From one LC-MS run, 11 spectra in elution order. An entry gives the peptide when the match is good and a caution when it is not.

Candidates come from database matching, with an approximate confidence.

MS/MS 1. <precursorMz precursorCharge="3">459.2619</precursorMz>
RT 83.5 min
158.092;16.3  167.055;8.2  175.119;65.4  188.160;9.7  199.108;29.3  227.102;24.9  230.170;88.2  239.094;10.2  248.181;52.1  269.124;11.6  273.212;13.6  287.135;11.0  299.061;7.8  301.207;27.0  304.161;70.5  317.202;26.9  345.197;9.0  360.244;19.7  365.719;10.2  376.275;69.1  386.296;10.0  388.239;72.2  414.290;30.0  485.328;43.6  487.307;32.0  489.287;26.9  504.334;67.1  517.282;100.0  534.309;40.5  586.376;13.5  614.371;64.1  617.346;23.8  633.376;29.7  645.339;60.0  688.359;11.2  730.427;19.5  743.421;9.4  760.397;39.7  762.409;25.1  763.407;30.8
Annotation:
internal PE-CO 199.108
internal PE 227.102
whole tag 230.170
b1 317.202
a2 360.244
y4²⁺ 365.719
y1 376.275
b2 388.239
y2-NH3 487.307
a3 489.287
y2 504.334
b3 517.282
a4 617.346
y3 633.376
b4 645.339
y4 730.427
Match: [TMT6plex]-SAEQPEQK[TMT6plex] selected as M+1
Probability correct: 99%
Other possibilities: none close
Theoretical neutral mass: 1373.7556 Da

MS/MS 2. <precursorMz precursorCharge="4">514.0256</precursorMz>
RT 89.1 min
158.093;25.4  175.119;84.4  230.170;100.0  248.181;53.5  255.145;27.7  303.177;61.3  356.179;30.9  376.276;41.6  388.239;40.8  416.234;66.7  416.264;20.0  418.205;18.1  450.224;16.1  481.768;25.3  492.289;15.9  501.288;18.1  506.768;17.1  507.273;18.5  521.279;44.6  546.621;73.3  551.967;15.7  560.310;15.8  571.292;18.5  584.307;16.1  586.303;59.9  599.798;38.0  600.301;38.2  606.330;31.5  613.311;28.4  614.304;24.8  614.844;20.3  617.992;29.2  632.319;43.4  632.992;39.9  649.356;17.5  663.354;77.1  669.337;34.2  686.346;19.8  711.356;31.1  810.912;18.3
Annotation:
y1-NH3 158.093
y1 175.119
whole tag 230.170
y3 303.177
y7-NH3²⁺ 356.179
a2 388.239
b2 416.234
y4 418.205
y9²⁺ 450.224
a3 501.288
y10²⁺ 506.768
y10²⁺ iso1 507.273
b8²⁺ 521.279
y16³⁺ 546.621
y11²⁺ 571.292
b15³⁺ 584.307
b4 586.303
y12²⁺ 599.798
y12²⁺ iso1 600.301
b10²⁺ 606.330
y6-H2O 613.311
y6-NH3 614.304
b11²⁺ 663.354
y13-NH3²⁺ 669.337
y7-NH3 711.356
y16-NH3²⁺ 810.912
Match: [TMT6plex]-GEP[Oxidation]GLRGEIGNPGRDGAR
Probability correct: 75%
Other possibilities: none close

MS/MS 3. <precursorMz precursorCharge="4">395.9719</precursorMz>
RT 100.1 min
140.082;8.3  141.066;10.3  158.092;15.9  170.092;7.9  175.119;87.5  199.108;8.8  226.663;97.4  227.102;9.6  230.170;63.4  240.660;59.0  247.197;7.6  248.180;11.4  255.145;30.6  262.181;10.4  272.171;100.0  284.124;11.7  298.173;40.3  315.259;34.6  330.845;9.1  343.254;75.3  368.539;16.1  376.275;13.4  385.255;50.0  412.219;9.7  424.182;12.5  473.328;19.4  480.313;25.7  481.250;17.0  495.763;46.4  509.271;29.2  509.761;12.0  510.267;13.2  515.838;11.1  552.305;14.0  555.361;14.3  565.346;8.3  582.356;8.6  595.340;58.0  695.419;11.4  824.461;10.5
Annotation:
y1-NH3 158.092
y1 175.119
internal PE-CO 199.108
internal PE 227.102
whole tag 230.170
b2²⁺ 240.660
y2-NH3 255.145
y2 272.171
internal PEG 284.124
b3²⁺ 298.173
a1 315.259
b1 343.254
y3 385.255
b2 480.313
y5 555.361
b3 595.340
y7-CH4SO 695.419
y8-CH4SO 824.461
Match: [TMT6plex]-LHDPEGM[Oxidation]GIIPR selected as M+1
Probability correct: 85%
Other possibilities: none close
Theoretical neutral mass: 1578.8391 Da

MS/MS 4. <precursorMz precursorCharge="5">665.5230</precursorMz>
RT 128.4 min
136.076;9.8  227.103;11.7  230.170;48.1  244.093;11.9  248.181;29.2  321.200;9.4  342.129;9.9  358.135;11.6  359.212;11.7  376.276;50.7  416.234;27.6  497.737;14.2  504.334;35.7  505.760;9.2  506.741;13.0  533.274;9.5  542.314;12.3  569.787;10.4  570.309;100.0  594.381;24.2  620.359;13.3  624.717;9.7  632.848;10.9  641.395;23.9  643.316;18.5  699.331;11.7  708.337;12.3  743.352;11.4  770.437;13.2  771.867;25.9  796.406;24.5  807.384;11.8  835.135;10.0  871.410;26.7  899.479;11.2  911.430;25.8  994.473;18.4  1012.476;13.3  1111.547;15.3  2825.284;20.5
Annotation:
internal PE 227.103
whole tag 230.170
internal QD 244.093
y3²⁺ 321.200
internal PED 342.129
internal QDN 358.135
b1 359.212
y1 376.276
b2 416.234
y2 504.334
y6-NH3²⁺ 505.760
a4 542.314
y7-H2O²⁺ 569.787
b4 570.309
y3 641.395
y8²⁺ 643.316
y10²⁺ 743.352
y4 770.437
y11²⁺ 771.867
b6 796.406
y12²⁺ 807.384
y14²⁺ 871.410
y5 899.479
b7 911.430
b8-H2O 994.473
b8 1012.476
b9 1111.547
Match: [TMT6plex]-EGPGPEDTVQDNLGAAGAEEEQEEHQK[TMT6plex] selected as M+1
Probability correct: 95%
Other possibilities: none close
Theoretical neutral mass: 3321.5639 Da

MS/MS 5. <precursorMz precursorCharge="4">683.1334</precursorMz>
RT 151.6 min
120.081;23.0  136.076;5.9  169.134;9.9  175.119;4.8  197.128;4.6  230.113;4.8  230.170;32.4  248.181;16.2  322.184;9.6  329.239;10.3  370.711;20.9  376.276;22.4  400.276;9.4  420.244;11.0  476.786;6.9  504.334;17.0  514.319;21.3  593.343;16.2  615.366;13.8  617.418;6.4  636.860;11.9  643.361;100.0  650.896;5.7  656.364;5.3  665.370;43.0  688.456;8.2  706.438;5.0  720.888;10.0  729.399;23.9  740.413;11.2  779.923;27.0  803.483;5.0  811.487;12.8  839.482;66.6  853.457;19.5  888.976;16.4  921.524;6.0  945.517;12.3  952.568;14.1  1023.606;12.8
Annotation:
Imm-F 120.081
internal PV-CO 169.134
internal PV 197.128
internal TQ 230.113
whole tag 230.170
b1 329.239
y1 376.276
b2 400.276
y2 504.334
b3 514.319
y8²⁺ 593.343
a4 615.366
y3 617.418
y9²⁺ 636.860
b4 643.361
y10-H2O²⁺ 656.364
y10²⁺ 665.370
y4 688.456
y11-NH3²⁺ 720.888
y11²⁺ 729.399
b5 740.413
y12²⁺ 779.923
y5 803.483
a6 811.487
b6 839.482
y13²⁺ 853.457
y14²⁺ 888.976
y15²⁺ 945.517
b7 952.568
b8 1023.606
Match: [TMT6plex]-VANEPVLAFTQGSPERDALQK[TMT6plex] selected as M+1
Probability correct: 99%
Other possibilities: none close
Theoretical neutral mass: 2727.4961 Da

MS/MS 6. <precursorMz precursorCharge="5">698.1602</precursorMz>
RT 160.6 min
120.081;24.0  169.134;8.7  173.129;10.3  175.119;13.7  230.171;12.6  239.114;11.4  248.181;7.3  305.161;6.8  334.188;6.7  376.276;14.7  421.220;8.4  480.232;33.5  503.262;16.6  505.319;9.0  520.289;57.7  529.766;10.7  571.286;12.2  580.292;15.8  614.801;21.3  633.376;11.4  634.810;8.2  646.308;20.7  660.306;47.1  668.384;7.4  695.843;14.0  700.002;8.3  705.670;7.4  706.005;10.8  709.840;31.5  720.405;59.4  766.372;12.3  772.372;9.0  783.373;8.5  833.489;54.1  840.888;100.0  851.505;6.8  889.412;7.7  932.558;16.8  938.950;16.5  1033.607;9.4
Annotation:
Imm-F 120.081
y1 175.119
whole tag 230.171
internal HT 239.114
y2-NH3 305.161
internal PVH 334.188
b6²⁺ 480.232
y4-NH3 503.262
y4 520.289
b7²⁺ 529.766
b8-H2O²⁺ 571.286
b8²⁺ 580.292
y5 633.376
b9²⁺ 660.306
b16³⁺ 705.670
b16³⁺ iso1 706.005
b10²⁺ 709.840
y6 720.405
b18³⁺ 772.372
b11²⁺ 783.373
y7 833.489
b12²⁺ 840.888
b13²⁺ 889.412
y8 932.558
b14²⁺ 938.950
y9 1033.607
Match: [TMT6plex]-SC[Carbamidomethyl]RPNDVTC[Carbamidomethyl]VFDPVHTISHTVISLPTFR selected as M+2
Probability correct: 99%
Other possibilities: none close
Theoretical neutral mass: 3483.7594 Da

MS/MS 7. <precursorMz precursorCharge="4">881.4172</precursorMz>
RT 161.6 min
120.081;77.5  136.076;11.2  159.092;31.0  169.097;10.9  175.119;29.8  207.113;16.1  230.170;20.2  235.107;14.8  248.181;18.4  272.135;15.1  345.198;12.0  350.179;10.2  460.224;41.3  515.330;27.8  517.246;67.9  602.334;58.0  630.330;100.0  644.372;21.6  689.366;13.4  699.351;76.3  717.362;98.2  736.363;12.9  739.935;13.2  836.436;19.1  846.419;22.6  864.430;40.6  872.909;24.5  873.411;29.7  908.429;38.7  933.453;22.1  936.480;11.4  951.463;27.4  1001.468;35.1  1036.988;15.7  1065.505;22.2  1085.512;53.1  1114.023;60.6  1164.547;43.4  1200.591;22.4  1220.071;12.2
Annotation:
Imm-F 120.081
Imm-Y 136.076
Imm-W 159.092
internal PA 169.097
y1 175.119
internal SF-CO 207.113
whole tag 230.170
internal SF 235.107
y2-NH3 272.135
b1 345.198
b2 460.224
y4 515.330
b3 517.246
a4 602.334
b4 630.330
y5 644.372
a5 689.366
b5-H2O 699.351
b5 717.362
y11²⁺ 736.363
a6 836.436
b6-H2O 846.419
b6 864.430
y14²⁺ 872.909
y14²⁺ iso1 873.411
y15²⁺ 908.429
b7-H2O 933.453
y7 936.480
b7 951.463
y16²⁺ 1001.468
y17²⁺ 1036.988
b8 1065.505
y18²⁺ 1085.512
y19²⁺ 1114.023
y20²⁺ 1164.547
y9 1200.591
y21-NH3²⁺ 1220.071
Match: [TMT6plex]-DDGISFSNQTGPAWAGSERDYTYEELLNR selected as M+2
Probability correct: 98%
Other possibilities: none close
Theoretical neutral mass: 3519.6382 Da

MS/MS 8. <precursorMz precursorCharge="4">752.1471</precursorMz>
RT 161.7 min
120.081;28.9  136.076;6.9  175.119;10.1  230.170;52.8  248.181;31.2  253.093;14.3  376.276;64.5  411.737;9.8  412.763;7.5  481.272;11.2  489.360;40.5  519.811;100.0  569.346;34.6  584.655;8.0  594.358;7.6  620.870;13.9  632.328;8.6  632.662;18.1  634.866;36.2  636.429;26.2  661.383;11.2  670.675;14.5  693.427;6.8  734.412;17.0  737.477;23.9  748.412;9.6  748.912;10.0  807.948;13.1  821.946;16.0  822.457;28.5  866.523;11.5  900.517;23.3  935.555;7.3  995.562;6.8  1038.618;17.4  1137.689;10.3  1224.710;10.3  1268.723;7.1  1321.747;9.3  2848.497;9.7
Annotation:
Imm-Y 136.076
whole tag 230.170
y1 376.276
y3 594.358
b7²⁺ 661.383
y4 693.427
b4 748.412
y6 935.555
b7 1321.747
Match: [TMT6plex]-LQYNEK[TMT6plex]SC[Carbamidomethyl]SELQ[Deamidated]EELVM[Oxidation]AK[TMT6plex] selected as M+2
Probability correct: 50%
Other possibilities: [TMT6plex]-LQYNEK[TMT6plex]SC[Carbamidomethyl]SELQEELVM[Oxidation]AK[TMT6plex] selected as M+3 (confidence 15%)

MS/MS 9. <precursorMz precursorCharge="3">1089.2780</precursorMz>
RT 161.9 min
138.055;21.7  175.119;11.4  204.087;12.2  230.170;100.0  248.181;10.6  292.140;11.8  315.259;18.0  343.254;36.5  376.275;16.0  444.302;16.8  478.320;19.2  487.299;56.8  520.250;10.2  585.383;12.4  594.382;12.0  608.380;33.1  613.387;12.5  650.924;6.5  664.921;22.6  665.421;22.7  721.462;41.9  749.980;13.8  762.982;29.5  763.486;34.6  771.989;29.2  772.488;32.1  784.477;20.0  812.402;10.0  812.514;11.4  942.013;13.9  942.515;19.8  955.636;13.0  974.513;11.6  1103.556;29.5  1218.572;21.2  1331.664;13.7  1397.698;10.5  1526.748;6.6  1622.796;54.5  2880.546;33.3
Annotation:
y1 175.119
whole tag 230.170
internal PGH 292.140
a1 315.259
b1 343.254
b2 444.302
b5²⁺ 478.320
y4 487.299
internal PGHLD 520.250
b7²⁺ 608.380
internal TPGK[TMT6plex] 613.387
b8²⁺ 664.921
b8²⁺ iso1 665.421
b9²⁺ 721.462
b10-H2O²⁺ 762.982
b10-H2O²⁺ iso1 763.486
b10²⁺ 771.989
b10²⁺ iso1 772.488
b11-H2O²⁺ 812.514
b5 955.636
y8 974.513
y9 1103.556
y10 1218.572
y11 1331.664
y14 1622.796
Match: [TMT6plex]-ITPGK[TMT6plex]PYILTVPGHLDEMQLDIQAR selected as M+2
Probability correct: 99%
Other possibilities: none close
Theoretical neutral mass: 3262.8153 Da

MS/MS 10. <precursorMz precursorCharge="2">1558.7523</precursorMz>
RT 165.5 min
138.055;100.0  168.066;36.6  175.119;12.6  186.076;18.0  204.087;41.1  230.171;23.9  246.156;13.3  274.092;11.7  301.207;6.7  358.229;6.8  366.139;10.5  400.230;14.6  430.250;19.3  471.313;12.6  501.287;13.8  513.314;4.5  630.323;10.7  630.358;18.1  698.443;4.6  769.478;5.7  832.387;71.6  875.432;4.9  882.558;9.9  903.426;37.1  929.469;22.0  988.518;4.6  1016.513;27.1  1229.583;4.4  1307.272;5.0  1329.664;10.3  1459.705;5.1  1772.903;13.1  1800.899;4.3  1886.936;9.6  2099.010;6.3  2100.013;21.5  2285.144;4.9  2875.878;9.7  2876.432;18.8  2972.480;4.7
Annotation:
y1 175.119
whole tag 230.171
y2 246.156
b1 301.207
b2 430.250
b3 501.287
b4 630.323
y6 630.358
b6 832.387
a7 875.432
b7 903.426
y9 929.469
a8 988.518
b8 1016.513
y13 1329.664
y18 1886.936
y20 2099.010
y20 iso1 2100.013
Match: [TMT6plex]-AEAESDALPDDTVIESEALPSDIAAEAR selected as M+2
Probability correct: 90%
Other possibilities: none close
Theoretical neutral mass: 3113.5091 Da

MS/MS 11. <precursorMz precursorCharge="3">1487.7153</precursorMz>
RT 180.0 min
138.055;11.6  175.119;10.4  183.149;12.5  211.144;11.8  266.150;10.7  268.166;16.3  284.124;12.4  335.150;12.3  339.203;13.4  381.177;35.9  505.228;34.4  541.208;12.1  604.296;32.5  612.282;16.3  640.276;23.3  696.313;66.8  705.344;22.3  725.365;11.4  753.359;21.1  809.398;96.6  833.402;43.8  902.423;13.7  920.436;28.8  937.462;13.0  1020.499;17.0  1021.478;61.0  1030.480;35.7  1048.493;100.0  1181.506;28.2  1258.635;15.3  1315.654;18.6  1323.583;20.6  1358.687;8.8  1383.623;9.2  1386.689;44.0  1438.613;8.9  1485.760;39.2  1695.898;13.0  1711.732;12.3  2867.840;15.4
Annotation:
y1 175.119
internal PL-CO 183.149
internal PL 211.144
internal PPA 266.150
internal PLG 268.166
internal PAD 284.124
y2 335.150
internal QPL 339.203
internal PPAD 381.177
b2 505.228
internal PPADC[Carbamidomethyl] 541.208
b3 604.296
internal PPADC[Carbamidomethyl]V 640.276
y5 696.313
b4 705.344
y6 809.398
b5 833.402
b6-H2O 902.423
b6 920.436
a7 1020.499
y8 1021.478
b7-H2O 1030.480
b7 1048.493
y9 1181.506
b9 1258.635
b10 1315.654
y11 1323.583
a11 1358.687
b11 1386.689
y12 1438.613
b12 1485.760
b14 1695.898
y14 1711.732
Match: [TMT6plex]-C[Carbamidomethyl]DVTQSQPLGAVPLPPADC[Carbamidomethyl]VLSTLC[Carbamidomethyl]LDAAC[Carbamidomethyl]PDLPTYC[Carbamidomethyl]R selected as M+1
Probability correct: 99%
Other possibilities: none close
Theoretical neutral mass: 4459.1193 Da

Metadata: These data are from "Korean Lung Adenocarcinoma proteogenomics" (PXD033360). Taxonomy: Homo sapiens. Sample conditions: material: lung tissue; clinical group: never-smoker lung adenocarcinoma without EGFR or ALK alteration; extract: tryptic peptides, high-pH reversed-phase fraction, global proteome; fraction: 18. Protease: trypsin. Note that the data were acquired on Q Exactive with HCD fragmentation.